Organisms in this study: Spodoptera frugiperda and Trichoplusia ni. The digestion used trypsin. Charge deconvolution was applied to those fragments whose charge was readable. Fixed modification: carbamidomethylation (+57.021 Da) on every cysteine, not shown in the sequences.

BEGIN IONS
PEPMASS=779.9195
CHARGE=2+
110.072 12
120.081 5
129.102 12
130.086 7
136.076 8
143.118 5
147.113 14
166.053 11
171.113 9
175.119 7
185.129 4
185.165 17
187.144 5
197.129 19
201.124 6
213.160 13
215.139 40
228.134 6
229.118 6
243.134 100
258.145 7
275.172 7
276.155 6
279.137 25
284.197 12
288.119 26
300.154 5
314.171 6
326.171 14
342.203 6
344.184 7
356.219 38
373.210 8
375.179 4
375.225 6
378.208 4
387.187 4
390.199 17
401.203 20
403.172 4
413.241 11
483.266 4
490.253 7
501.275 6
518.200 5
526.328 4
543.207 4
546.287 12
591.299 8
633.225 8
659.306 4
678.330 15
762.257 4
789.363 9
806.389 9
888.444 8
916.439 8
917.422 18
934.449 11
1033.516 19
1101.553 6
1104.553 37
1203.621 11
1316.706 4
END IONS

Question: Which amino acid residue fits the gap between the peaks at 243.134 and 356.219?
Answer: A residue mass of 113.084, that of leucine or isoleucine (L/I), matches the observed gap of 113.085.

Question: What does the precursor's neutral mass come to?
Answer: Mass (neutral) 1557.824 Da, computed as (m/z − 1.00728) × 2.

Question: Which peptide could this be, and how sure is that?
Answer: LELVAVQQSTDVEK [99%]

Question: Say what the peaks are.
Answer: y1 147.113, y2 276.155, y3 375.225, y4 490.253, y5 591.299, y6 678.330, y7 806.389, y8 934.449, y9 1033.516, y10 1104.553, y11 1203.621, y12 1316.706, b2 243.134, b3 356.219, b5 526.328, y1-18 129.102, y1-17 130.086, y2-18 258.145, y7-17 789.363, y8-18 916.439, y8-17 917.422, a2 215.139, internal VA-28 143.118, internal VA 171.113, internal LV-28 185.165, internal VE-28 201.124, internal LV 213.160, internal VQ 228.134, internal VE 229.118, internal LVA 284.197, internal ELV 342.203, internal ELVA 413.241

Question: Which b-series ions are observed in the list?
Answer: b2, b3 and b5.